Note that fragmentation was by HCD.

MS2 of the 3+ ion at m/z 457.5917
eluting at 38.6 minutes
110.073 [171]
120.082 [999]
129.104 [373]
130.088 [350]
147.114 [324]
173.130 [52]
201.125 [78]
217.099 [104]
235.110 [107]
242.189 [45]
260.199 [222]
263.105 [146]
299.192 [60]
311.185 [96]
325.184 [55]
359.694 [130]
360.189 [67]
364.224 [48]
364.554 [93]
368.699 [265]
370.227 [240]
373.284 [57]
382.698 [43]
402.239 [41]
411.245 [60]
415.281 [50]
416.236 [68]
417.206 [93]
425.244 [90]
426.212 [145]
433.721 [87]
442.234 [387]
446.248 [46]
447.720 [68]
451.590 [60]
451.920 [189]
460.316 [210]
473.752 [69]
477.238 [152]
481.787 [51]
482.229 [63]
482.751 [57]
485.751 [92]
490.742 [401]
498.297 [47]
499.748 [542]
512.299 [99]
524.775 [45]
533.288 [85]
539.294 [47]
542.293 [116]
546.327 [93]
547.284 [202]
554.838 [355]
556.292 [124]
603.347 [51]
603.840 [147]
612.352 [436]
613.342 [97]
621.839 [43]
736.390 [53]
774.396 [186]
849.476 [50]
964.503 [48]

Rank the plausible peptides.
- FDLRQNHSILK (99%)

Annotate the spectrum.
immonium H	110.07
immonium F	120.08
y1-H2O	129.10
y1-NH3	130.09
y1	147.11
int. SI-CO	173.13
int. SI	201.13
a2	235.11
y2-H2O	242.19
y2	260.20
b2	263.11
y5++	299.19
y9+++	370.23
y3	373.28
b7-NH3++	447.72
prec-H2O+++	451.59
prec-NH3+++	451.92
y4	460.32
b8-H2O++	490.74
y8++	498.30
b8++	499.75
int. LRQN	512.30
y9-NH3++	546.33
b9-H2O++	547.28
y9++	554.84
b9++	556.29
y10-H2O++	603.35
y10-NH3++	603.84
y10++	612.35
b6	774.40